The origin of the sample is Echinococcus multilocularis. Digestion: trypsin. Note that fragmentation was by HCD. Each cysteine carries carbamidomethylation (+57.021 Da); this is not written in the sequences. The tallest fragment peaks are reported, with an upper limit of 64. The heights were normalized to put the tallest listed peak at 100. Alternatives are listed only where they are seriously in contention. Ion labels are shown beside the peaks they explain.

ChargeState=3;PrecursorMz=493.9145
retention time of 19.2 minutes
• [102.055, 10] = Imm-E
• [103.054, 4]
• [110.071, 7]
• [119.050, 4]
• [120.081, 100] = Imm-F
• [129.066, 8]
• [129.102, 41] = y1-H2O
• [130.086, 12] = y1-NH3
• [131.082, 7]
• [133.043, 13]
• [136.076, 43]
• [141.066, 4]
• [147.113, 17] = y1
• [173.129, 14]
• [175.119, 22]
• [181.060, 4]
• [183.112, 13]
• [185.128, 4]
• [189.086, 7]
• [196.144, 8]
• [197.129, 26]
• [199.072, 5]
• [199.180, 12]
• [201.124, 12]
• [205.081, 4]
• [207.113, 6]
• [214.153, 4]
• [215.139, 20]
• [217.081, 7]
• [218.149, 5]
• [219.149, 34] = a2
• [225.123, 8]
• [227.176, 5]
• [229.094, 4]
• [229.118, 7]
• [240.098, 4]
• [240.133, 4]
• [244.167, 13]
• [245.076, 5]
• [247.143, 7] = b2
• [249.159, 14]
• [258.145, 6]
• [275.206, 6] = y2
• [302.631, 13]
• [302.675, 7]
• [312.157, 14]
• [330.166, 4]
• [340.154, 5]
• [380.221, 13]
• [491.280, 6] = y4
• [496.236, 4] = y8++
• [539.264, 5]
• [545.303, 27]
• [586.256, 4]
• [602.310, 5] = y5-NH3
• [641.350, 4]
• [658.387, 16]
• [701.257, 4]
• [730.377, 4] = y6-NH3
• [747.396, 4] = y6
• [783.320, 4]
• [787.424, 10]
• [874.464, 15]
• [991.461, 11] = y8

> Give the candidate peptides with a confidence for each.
{"FVELDEQQSEKK": 0.99}

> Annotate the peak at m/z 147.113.
Ion: y1. m/z: 147.113. Corresponds to the last residue (K), charge 1+.

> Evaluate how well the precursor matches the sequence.
The expected m/z is 493.9157, making the error -2.4 ppm.

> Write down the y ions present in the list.
y1, y2, y4, y6 and y8.